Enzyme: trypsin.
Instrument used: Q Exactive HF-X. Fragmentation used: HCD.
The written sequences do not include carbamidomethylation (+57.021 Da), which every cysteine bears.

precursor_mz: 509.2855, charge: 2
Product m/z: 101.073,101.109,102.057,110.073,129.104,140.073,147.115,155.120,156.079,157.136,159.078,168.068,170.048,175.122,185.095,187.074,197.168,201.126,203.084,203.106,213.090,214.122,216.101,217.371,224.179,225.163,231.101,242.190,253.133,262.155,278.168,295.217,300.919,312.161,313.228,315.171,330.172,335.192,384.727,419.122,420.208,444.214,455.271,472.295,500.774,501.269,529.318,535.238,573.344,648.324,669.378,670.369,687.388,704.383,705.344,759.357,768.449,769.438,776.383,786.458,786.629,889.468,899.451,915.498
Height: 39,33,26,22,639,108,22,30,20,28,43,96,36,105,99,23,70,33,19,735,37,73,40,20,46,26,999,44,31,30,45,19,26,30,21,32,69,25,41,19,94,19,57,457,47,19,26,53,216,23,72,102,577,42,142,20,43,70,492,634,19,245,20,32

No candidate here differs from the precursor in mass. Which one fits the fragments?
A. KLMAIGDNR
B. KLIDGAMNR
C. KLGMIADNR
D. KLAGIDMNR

Answer: D
Number of matched b and y ions: 4 for A, 5 for B, 4 for C and 9 for D.

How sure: confident
Peak labels: y_1+ +R = 175.12 | y_3+ +MN = 420.21 | y_4+ +D = 535.24 | y_5+ +I = 648.32 | y_6+ +G = 705.34 | y_7+ +A = 776.38 | y_8+ +L = 889.47 | b_2+ +KL = 242.19 | b_3+ +A = 313.23 | y_7-NH3+ = 759.36 | b_2-H2O+ = 224.18 | b_2-NH3+ = 225.16 | b_3-H2O+ = 295.22 | a_1+ = 101.11 | p-NH3++ = 500.77
Likely interfering peptide: TEVNTPLSR (2+, m/z 508.77): b_2+ = 231.10 | y_2+ = 262.16 | b_3+ = 330.17 | b_4+ = 444.21 | y_4+ = 472.30 | y_5+ = 573.34 | y_6+ = 687.39 | y_7+ = 786.46 | y_8+ = 915.50